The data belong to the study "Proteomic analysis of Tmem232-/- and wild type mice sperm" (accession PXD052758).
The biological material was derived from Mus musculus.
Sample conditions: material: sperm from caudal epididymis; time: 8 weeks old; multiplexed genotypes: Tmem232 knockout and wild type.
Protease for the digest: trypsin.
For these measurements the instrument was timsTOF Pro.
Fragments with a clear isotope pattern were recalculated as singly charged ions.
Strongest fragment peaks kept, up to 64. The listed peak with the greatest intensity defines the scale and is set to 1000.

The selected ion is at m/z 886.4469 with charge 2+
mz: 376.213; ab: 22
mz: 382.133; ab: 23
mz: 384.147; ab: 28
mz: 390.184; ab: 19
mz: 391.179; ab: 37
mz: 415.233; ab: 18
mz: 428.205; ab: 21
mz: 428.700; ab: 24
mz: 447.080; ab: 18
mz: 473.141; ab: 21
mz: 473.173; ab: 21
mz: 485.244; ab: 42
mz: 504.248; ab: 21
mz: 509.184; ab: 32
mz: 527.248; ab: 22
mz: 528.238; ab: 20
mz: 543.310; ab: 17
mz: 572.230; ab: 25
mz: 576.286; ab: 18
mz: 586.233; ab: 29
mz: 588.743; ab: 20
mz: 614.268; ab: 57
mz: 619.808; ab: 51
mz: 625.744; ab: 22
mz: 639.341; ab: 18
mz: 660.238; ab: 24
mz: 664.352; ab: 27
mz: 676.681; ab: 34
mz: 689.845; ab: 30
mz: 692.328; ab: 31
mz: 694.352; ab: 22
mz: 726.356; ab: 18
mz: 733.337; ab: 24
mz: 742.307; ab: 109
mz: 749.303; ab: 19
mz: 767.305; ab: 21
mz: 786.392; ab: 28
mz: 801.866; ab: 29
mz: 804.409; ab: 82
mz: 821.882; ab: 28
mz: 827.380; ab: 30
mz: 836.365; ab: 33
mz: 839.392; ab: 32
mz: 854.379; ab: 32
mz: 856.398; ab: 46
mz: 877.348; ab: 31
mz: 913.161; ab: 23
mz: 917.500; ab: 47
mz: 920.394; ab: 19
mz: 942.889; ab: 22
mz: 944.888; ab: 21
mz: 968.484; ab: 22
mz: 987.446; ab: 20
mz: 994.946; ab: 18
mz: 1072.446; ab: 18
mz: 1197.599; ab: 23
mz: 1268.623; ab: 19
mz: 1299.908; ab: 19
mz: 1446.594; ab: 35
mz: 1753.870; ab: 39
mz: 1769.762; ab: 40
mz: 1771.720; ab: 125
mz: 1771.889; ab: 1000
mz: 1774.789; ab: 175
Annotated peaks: 1771.889 = prec, 742.307 = b6, 804.409 = y8, 614.268 = b5, 917.500 = y9, 391.179 = y3, 786.392 = y8-H2O, 1197.599 = b11, 968.484 = b8, 1268.623 = b12
Assignment: M(ox)E(-h2o)QNLQLLGATAIEDK
Conf.: outside chance, 35%
Other contenders: anything else - favoured, 65%